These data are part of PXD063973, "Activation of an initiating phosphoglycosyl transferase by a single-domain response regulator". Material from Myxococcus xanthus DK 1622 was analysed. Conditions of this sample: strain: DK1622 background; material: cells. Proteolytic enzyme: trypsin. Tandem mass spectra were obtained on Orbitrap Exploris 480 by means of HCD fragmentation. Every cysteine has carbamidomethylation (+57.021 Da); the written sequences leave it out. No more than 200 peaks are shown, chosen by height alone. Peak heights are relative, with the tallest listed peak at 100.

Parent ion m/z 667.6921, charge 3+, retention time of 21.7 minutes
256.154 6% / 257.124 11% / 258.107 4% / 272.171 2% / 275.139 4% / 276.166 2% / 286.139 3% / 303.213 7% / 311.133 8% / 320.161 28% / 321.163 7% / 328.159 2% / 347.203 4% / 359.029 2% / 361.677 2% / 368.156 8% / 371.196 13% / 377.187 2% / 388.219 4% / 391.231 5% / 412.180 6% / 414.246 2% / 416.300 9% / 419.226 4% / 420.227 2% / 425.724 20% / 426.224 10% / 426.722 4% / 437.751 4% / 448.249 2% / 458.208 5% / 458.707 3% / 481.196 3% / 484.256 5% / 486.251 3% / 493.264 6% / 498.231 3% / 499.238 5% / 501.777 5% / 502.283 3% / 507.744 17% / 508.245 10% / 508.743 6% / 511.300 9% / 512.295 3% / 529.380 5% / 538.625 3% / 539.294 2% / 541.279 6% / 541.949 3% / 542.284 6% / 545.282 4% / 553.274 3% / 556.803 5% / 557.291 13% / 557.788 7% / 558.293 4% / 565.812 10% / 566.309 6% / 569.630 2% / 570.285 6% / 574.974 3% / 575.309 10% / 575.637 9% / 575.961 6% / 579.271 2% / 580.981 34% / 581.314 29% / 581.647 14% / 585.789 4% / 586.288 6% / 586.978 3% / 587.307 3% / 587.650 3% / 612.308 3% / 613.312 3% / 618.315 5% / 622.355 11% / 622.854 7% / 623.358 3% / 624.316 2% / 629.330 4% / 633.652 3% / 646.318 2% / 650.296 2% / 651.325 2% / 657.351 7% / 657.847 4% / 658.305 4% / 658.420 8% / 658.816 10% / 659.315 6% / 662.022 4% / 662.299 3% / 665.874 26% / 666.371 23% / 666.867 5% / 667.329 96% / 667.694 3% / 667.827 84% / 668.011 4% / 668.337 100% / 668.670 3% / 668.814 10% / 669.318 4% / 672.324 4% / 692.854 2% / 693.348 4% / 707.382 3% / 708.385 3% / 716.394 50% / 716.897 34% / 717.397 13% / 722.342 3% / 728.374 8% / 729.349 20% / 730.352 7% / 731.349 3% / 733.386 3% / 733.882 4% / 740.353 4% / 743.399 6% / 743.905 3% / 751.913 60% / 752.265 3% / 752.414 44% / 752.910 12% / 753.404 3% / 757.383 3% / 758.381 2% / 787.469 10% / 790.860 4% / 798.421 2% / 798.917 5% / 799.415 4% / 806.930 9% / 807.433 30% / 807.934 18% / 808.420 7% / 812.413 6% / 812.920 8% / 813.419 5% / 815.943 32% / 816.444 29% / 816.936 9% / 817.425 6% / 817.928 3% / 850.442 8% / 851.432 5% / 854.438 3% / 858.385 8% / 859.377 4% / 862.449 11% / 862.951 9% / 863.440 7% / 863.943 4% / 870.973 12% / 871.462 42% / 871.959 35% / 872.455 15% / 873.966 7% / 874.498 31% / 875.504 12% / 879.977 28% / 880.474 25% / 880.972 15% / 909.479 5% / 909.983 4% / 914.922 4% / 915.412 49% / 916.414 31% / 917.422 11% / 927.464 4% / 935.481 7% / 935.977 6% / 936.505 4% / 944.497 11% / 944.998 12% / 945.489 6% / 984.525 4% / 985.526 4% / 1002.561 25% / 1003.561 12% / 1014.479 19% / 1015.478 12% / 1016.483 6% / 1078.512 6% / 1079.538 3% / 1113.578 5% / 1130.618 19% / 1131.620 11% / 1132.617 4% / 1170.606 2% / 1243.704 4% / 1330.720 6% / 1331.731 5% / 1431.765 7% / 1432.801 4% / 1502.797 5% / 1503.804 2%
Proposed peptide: LEQQATSLQQSEELLKR
Chance of being right: 99%
PTMs: none
Precursor mass error: +0.3 ppm
Intensity explained: 44%
Backbone bonds with an ion: 15 of 16
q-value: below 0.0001
Measured neutral mass: 2000.054 Da
Residues whose order the peaks leave open: K16-R17
Peak identities:
751.913,y13²⁺
716.394,y12²⁺
752.414,y13²⁺ isotope
871.462,b8
716.897,y12²⁺ isotope
815.943,y14²⁺
874.498,y7
807.433,y14-NH3²⁺
816.444,y14²⁺ isotope
879.977,y15²⁺
665.874,y11²⁺
880.474,y15²⁺ isotope
1002.561,y8
666.371,y11²⁺ isotope
1130.618,y9
807.934,y14-NH3²⁺ isotope
880.972,y15²⁺ 2nd isotope
557.291,y9-NH3²⁺
371.196,b3
717.397,y12²⁺ 2nd isotope
944.998,y16²⁺ isotope
1003.561,y8 isotope
752.910,y13²⁺ 2nd isotope
870.973,y15-H2O²⁺
875.504,y7 isotope
257.124,int QQ
622.355,y10²⁺
1131.620,y9 isotope
944.497,y16²⁺
565.812,y9²⁺
787.469,y6
416.300,y3
806.930,y14-H2O²⁺
658.420,y5
303.213,y2
622.854,y10²⁺ isotope
657.351,y11-NH3²⁺
557.788,y9-NH3²⁺ isotope
935.481,y16-H2O²⁺
1431.765,y12
1330.720,y11
935.977,y16-H2O²⁺ isotope
743.399,y13-NH3²⁺
493.264,y8-NH3²⁺
570.285,b5
566.309,y9²⁺ isotope
529.380,y4
556.803,y9-H2O²⁺
1331.731,y11 isotope
1502.797,y13
1113.578,y9-NH3
501.777,y8²⁺
666.867,y11²⁺ 2nd isotope
437.751,y7²⁺
985.526,y8-NH3
1132.617,y9 2nd isotope
258.107,int EQ
1243.704,y10
662.022,parent-NH3³⁺
657.847,y11-NH3²⁺ isotope
558.293,y9-NH3²⁺ 2nd isotope
740.353,b7-H2O
623.358,y10²⁺ 2nd isotope
743.905,y13-NH3²⁺ isotope
707.382,y12-H2O²⁺
854.438,b8-NH3
502.283,y8²⁺ isotope
667.694,parent³⁺
1503.804,y13 isotope
328.159,int QQA